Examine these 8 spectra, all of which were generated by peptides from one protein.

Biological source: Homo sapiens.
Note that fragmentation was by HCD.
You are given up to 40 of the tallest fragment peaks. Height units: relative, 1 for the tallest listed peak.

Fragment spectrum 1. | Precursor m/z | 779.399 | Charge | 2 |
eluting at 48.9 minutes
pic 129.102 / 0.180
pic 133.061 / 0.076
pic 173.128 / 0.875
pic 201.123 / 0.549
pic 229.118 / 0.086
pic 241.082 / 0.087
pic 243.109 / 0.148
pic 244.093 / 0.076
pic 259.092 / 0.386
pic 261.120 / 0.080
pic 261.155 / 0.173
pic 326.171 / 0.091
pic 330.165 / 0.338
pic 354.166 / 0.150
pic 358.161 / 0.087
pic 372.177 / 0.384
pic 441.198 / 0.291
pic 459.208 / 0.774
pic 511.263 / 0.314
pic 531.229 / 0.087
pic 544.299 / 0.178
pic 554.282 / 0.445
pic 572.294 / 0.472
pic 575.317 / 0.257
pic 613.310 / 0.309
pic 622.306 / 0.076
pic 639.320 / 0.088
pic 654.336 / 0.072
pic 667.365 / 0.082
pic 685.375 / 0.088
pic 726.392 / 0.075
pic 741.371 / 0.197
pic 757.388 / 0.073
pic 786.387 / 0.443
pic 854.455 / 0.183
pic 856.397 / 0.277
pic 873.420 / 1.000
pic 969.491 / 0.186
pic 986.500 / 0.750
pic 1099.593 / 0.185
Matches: {"TVEEIISFQHLQN": "99%"}
Ions assigned: 133.061 (y1), 173.128 (a2), 201.123 (b2), 229.118 (internal VE), 241.082 (internal EE-18), 243.109 (y2-18), 244.093 (y2-17), 259.092 (internal EE), 261.120 (y2), 330.165 (b3), 354.166 (internal EEI-18), 358.161 (internal VEE), 372.177 (internal EEI), 441.198 (b4-18), 459.208 (b4), 511.263 (y4), 544.299 (a5), 554.282 (b5-18), 572.294 (b5), 639.320 (y5), 667.365 (b6-18), 685.375 (b6), 786.387 (y6), 856.397 (y7-17), 873.420 (y7), 986.500 (y8), 1099.593 (y9)

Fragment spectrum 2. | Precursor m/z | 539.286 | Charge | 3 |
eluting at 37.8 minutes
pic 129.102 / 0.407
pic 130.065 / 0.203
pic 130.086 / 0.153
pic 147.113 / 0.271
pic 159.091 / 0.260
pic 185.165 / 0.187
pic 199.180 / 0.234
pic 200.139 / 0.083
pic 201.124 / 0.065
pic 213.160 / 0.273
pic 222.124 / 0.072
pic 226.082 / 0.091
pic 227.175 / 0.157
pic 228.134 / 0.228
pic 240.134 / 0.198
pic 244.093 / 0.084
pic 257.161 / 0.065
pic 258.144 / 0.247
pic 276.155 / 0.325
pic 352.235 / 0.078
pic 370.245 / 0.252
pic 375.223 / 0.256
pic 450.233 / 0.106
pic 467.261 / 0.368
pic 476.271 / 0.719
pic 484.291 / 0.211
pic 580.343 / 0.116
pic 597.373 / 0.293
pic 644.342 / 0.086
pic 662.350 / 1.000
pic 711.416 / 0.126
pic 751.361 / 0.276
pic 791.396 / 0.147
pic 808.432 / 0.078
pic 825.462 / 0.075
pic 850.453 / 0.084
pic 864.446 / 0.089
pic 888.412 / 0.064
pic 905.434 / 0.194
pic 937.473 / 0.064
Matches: {"KQINLNNEWTVEK": "99%"}
Ions assigned: 129.102 (y1-18), 130.086 (y1-17), 147.113 (y1), 159.091 (imm(W)), 200.139 (internal IN-28), 201.124 (internal TV), 226.082 (internal NE-18), 228.134 (internal IN), 240.134 (b2-17), 244.093 (internal NE), 257.161 (b2), 258.144 (y2-18), 276.155 (y2), 352.235 (b3-18), 370.245 (b3), 375.223 (y3), 467.261 (b4-17), 476.271 (y4), 484.291 (b4), 580.343 (b5-17), 597.373 (b5), 644.342 (y5-18), 662.350 (y5), 711.416 (b6), 791.396 (y6), 808.432 (b7-17), 825.462 (b7), 888.412 (y7-17), 905.434 (y7), 937.473 (b8-17)

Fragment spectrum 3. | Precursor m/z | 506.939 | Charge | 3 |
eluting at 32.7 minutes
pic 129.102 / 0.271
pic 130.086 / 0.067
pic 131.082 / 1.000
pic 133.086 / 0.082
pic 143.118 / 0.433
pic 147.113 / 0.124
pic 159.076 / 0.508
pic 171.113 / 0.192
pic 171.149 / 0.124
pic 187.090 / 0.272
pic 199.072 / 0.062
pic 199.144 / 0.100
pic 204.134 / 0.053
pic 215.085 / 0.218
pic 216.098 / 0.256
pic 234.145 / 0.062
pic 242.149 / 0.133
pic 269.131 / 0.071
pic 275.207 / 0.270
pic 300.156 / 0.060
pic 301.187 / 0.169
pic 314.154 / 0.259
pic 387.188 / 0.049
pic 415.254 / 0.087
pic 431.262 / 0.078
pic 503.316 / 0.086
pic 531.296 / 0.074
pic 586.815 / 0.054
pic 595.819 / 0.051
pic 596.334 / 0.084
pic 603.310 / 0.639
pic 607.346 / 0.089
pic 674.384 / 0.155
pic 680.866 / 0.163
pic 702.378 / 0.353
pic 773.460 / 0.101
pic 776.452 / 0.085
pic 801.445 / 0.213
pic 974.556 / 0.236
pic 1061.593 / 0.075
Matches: {"SAGIESPTSSVLDKK": "99%"}
Ions assigned: 129.102 (y1-18), 130.086 (y1-17), 131.082 (a2), 143.118 (internal GI-28), 147.113 (y1), 159.076 (b2), 171.113 (internal GI), 216.098 (b3), 242.149 (internal AGI), 275.207 (y2), 300.156 (internal GIE), 387.188 (internal GIES), 503.316 (y4), 531.296 (y10^2+), 586.815 (y11-18^2+), 595.819 (y11^2+), 680.866 (y13^2+), 776.452 (y7), 974.556 (y9), 1061.593 (y10)

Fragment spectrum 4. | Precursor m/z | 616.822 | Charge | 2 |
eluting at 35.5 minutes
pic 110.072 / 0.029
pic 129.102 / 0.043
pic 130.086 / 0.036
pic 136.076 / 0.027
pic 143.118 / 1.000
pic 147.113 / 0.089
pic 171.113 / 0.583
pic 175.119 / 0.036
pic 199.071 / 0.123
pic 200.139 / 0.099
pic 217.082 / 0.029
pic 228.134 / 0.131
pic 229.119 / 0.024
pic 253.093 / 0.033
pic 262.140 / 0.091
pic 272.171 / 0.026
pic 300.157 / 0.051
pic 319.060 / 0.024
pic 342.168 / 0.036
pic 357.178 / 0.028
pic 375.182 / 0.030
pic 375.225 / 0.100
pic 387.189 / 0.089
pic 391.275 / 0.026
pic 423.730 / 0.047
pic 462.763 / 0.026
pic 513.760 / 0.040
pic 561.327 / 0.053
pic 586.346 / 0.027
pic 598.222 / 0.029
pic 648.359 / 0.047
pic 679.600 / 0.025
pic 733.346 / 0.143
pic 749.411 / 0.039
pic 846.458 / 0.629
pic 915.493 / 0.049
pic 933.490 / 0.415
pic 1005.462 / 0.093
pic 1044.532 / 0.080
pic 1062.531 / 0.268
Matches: {"GIESPTSSVLDK": "99%"}
Ions assigned: 129.102 (y1-18), 130.086 (y1-17), 143.118 (a2), 147.113 (y1), 171.113 (b2), 199.071 (internal ES-18), 217.082 (internal ES), 229.119 (internal LD), 262.140 (y2), 300.157 (b3), 375.225 (y3), 387.189 (b4), 423.730 (y8^2+), 561.327 (y5), 648.359 (y6), 749.411 (y7), 846.458 (y8), 933.490 (y9), 1044.532 (y10-18), 1062.531 (y10)

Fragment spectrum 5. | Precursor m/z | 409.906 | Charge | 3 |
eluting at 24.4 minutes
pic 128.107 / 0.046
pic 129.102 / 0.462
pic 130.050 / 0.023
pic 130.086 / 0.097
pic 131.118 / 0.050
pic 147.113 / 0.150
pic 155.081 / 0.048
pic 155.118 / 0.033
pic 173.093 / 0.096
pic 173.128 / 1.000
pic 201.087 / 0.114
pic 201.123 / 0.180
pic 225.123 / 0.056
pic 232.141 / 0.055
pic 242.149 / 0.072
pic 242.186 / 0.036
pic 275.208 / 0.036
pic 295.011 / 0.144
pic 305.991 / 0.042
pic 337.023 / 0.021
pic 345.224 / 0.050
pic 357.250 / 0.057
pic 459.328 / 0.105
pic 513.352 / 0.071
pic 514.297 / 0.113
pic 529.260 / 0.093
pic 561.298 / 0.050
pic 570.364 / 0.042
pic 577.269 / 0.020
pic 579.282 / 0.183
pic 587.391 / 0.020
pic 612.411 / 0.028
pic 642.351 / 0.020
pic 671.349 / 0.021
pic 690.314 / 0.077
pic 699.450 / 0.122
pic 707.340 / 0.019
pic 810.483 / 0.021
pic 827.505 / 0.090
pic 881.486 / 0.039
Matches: {"TVAEQSVRPLK": "99%"}
Ions assigned: 129.102 (y1-18), 130.086 (y1-17), 147.113 (y1), 173.093 (internal AE-28), 173.128 (a2), 201.087 (internal AE), 201.123 (b2), 242.186 (y2-18), 357.250 (y3), 513.352 (y4), 514.297 (y9^2+), 529.260 (b5), 612.411 (y5), 699.450 (y6), 810.483 (y7-17), 827.505 (y7)

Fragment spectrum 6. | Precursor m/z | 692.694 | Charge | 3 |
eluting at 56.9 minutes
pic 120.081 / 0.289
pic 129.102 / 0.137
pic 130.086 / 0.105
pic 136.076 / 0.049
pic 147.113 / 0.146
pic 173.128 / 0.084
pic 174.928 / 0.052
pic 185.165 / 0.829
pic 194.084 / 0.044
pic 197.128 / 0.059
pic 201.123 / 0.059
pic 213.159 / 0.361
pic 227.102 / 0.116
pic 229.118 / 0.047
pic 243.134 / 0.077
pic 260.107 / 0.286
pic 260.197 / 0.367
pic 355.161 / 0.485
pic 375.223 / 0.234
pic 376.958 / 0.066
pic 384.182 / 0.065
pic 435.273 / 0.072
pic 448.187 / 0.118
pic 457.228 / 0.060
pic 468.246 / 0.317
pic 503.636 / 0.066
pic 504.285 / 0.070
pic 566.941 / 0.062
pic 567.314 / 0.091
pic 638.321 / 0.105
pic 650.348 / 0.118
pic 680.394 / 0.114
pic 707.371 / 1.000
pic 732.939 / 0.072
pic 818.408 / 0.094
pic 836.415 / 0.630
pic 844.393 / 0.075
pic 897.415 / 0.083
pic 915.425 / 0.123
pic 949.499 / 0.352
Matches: {"VLPEQLSTMQLEGFQDLK": "99%"}
Ions assigned: 120.081 (imm(F)), 129.102 (y1-18), 130.086 (y1-17), 147.113 (y1), 173.128 (internal LS-28), 185.165 (a2), 201.123 (internal LS), 213.159 (b2), 227.102 (internal PE), 229.118 (internal DL), 243.134 (internal LE), 260.107 (internal MQ), 260.197 (y2), 355.161 (internal PEQ), 375.223 (y3), 448.187 (internal STMQ), 468.246 (internal LPEQ), 567.314 (b5), 650.348 (y5), 680.394 (b6), 707.371 (y6), 818.408 (y7-18), 836.415 (y7), 949.499 (y8)

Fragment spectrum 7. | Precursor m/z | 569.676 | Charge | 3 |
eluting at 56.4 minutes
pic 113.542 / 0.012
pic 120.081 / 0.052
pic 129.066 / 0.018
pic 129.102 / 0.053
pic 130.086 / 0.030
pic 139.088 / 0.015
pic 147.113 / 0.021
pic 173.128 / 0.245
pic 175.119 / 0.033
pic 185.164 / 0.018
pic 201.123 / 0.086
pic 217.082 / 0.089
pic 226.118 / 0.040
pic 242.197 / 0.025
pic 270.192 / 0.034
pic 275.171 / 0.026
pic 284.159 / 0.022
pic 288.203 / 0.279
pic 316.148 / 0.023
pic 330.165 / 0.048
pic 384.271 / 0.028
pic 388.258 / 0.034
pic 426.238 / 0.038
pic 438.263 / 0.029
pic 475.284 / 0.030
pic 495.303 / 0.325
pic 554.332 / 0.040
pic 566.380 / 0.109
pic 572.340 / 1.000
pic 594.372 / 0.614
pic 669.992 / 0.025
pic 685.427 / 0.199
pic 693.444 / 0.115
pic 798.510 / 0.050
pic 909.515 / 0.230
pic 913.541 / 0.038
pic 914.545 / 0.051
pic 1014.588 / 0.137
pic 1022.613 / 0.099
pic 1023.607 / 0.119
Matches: {"RIPQVVTDLLPSLQK": "99%"}
Ions assigned: 129.102 (y1-18), 130.086 (y1-17), 147.113 (y1), 173.128 (internal VT-28), 175.119 (b3-18^2+), 201.123 (internal VT), 217.082 (internal TD), 226.118 (internal PQ), 242.197 (a2), 270.192 (b2), 275.171 (y2), 316.148 (internal VTD), 330.165 (internal TDL), 388.258 (y3), 426.238 (internal PSLQ), 475.284 (y4), 495.303 (b4), 554.332 (y5-18), 566.380 (a5), 572.340 (y5), 594.372 (b5), 685.427 (y6), 693.444 (b6), 798.510 (y7), 909.515 (b8), 913.541 (y8), 1014.588 (y9), 1022.613 (b9)

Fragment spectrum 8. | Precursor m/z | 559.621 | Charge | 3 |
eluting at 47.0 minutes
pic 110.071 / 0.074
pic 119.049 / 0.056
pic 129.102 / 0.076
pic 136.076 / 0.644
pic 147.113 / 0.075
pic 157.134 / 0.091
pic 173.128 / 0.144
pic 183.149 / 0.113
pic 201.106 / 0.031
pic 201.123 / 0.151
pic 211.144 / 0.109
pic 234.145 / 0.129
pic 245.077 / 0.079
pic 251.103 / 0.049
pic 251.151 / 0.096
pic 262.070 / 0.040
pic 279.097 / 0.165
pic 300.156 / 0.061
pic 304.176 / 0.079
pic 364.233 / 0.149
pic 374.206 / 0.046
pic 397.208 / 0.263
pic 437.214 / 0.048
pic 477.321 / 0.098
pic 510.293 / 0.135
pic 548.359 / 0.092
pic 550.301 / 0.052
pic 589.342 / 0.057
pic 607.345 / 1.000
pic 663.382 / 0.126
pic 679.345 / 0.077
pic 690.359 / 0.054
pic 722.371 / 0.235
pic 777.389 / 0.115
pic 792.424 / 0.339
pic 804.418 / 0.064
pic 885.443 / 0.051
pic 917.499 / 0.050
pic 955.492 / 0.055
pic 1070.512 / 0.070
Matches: {"ILHLADQ[Deamidated]YDPLYSK": "99%"}
Ions assigned: 110.071 (imm(H)), 129.102 (y1-18), 136.076 (imm(Y)), 147.113 (y1), 183.149 (internal PL-28), 211.144 (internal PL), 234.145 (y2), 245.077 (internal DQ[Deamidated]), 251.103 (internal YS), 251.151 (internal LH), 279.097 (internal YD), 300.156 (internal LAD), 304.176 (y5^2+), 364.233 (b3), 374.206 (internal PLY), 397.208 (y3), 437.214 (internal HLAD), 477.321 (b4), 510.293 (y4), 548.359 (b5), 607.345 (y5), 663.382 (b6), 722.371 (y6), 792.424 (b7), 885.443 (y7), 955.492 (b8), 1070.512 (b9)

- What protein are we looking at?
  Volume-regulated anion channel subunit LRRC8B (LRRC8B, Q6P9F7).

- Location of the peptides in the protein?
  TVAEQSVRPLK (172-182), SAGIESPTSSVLDKK (215-229), GIESPTSSVLDK (217-228), ILHLADQYDPLYSK (369-382), KQINLNNEWTVEK (397-409), VLPEQLSTMQLEGFQDLK (521-538), RIPQVVTDLLPSLQK (551-565), TVEEIISFQHLQN (622-634).

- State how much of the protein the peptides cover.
  12% coverage, from 99 of 803 residues.